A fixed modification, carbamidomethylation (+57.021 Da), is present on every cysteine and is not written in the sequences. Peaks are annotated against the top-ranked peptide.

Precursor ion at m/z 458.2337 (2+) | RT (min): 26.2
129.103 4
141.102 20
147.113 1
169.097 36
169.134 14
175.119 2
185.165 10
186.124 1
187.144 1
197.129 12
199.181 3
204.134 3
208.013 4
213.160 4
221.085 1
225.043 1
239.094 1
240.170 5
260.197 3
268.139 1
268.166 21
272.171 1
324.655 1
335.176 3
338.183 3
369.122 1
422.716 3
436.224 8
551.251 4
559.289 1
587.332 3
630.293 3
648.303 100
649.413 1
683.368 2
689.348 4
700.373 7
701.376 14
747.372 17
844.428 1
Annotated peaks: 147.113 -> y1 +K; 204.134 -> y2 +G; 335.176 -> y3 +M; 436.224 -> y4 +T; 551.251 -> y5 +D; 648.303 -> y6 +P; 324.655 -> y6^2; 747.372 -> y7 +V; 844.428 -> y8 +P; 422.716 -> y8^2; 169.097 -> b2 +AP; 268.166 -> b3 +V; 129.103 -> y1-H2O; 186.124 -> y2-H2O; 630.293 -> y6-H2O; 141.102 -> a2; 240.170 -> a3; 169.134 -> internal PV-CO; 197.129 -> internal PV
Sequence: APVPDTMGK (prob. 99%)
Elemental formula: C39H66N10O13S
Precursor mass error: -0.3 ppm
Intensity explained: 79%
Organism: Homo sapiens
Neutral mass: 914.453 Da

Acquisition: The sample under study is from Homo sapiens. Fragmentation type: HCD.